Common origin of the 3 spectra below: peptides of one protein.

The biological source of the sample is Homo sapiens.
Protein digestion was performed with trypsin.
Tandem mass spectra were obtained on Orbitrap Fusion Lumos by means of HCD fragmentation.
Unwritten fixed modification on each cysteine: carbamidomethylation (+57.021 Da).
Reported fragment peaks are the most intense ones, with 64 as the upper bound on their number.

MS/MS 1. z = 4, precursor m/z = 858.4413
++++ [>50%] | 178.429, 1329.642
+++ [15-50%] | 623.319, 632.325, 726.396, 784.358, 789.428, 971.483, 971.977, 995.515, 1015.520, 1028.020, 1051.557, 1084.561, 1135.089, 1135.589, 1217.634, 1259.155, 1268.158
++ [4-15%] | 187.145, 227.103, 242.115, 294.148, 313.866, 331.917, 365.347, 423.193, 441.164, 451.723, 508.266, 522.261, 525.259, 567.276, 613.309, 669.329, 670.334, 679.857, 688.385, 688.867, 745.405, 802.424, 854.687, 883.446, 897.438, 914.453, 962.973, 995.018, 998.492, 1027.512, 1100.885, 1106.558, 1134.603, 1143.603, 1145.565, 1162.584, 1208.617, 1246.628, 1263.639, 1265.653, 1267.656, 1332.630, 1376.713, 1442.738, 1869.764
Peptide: IPSRFSTPEFTILNTFHIPSFTIDFVEM[+15.9949]K - 99%
Annotated peaks:
  294.148 y2
  423.193 y3
  522.261 y4
  669.329 y5
  784.358 y6
  897.438 y7
  998.492 y8
  1145.565 y9
  1329.642 y11
  1442.738 y12
  914.453 y15++
  971.483 y16++
  1028.020 y17++
  1084.561 y18++
  1135.089 y19++
  1208.617 y20++
  1106.558 y28+++
  688.385 b6
  789.428 b7
  1015.520 b9
  508.266 b9++
  1162.584 b10
  1263.639 b11
  632.325 b11++
  1376.713 b12
  688.867 b12++
  745.405 b13++
  802.424 b14++
  995.018 b17++
  1051.557 b18++
  1143.603 b20++
  1267.656 b22++
  1265.653 y11-CH4SO
  962.973 y16-NH3++
  1246.628 b11-NH3
  623.319 b11-H2O++
  679.857 b12-H2O++
  1134.603 b20-H2O++
  1259.155 b22-NH3++
  227.103 int(PE)
  971.977 y16++ 13C
  995.515 b17++ 13C
  1135.589 y19++ 13C
  1268.158 b22++ 13C

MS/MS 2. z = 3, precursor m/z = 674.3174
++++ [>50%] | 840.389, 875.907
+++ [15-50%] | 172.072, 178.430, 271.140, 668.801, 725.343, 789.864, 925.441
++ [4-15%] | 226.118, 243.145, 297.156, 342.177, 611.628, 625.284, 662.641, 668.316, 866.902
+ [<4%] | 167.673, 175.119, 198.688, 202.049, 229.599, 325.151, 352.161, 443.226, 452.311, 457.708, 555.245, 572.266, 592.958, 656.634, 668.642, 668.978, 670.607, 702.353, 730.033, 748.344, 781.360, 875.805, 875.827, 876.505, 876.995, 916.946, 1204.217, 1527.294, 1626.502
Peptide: GNVATEISTERDLGQCDR - 99%
Annotated peaks:
  175.119 y1
  748.344 y6
  625.284 y10++
  668.801 y11++
  725.343 y12++
  789.864 y13++
  840.389 y14++
  875.907 y15++
  925.441 y16++
  172.072 b2
  271.140 b3
  342.177 b4
  443.226 b5
  572.266 b6
  866.902 y15-H2O++
  325.151 b4-NH3
  555.245 b6-NH3
  243.145 a3
  668.316 p-H2O+++
  668.642 p-NH3+++
  668.978 p-NH3+++ 13C

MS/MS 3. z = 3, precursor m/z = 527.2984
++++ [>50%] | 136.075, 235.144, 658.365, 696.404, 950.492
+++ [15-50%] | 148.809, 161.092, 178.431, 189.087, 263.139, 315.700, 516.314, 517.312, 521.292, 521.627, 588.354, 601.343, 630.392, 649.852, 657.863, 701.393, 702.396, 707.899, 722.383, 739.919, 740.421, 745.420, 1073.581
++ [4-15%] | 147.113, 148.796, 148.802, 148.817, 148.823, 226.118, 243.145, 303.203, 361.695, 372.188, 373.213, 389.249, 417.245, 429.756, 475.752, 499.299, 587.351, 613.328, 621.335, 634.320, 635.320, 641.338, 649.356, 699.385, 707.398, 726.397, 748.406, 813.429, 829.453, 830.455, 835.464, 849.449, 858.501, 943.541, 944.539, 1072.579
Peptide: TSYRLTLDIQNKK - 99%
Annotated peaks:
  147.113 y1
  389.249 y3
  517.312 y4
  630.392 y5
  315.700 y5++
  745.420 y6
  373.213 y6++
  858.501 y7
  429.756 y7++
  696.404 y11++
  739.919 y12++
  189.087 b2
  621.335 b5
  722.383 b6
  361.695 b6++
  835.464 b7
  950.492 b8
  475.752 b8++
  499.299 y4-H2O
  161.092 a2
  521.292 p-H2O+++
  521.627 p-NH3+++
  243.145 int(NK)
  136.075 immonium Y
  740.421 y12++ 13C
Another precursor seems to contribute: YVNKEIQNAVNGVK, charge 3, m/z 525.96; its peaks: b2 263.139, y3 303.203, y4 417.245, y5 516.314, y6 587.351, b5 634.320, y7 701.393, y8 829.453

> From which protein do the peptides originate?
Apolipoprotein B-100 (APOB, P04114).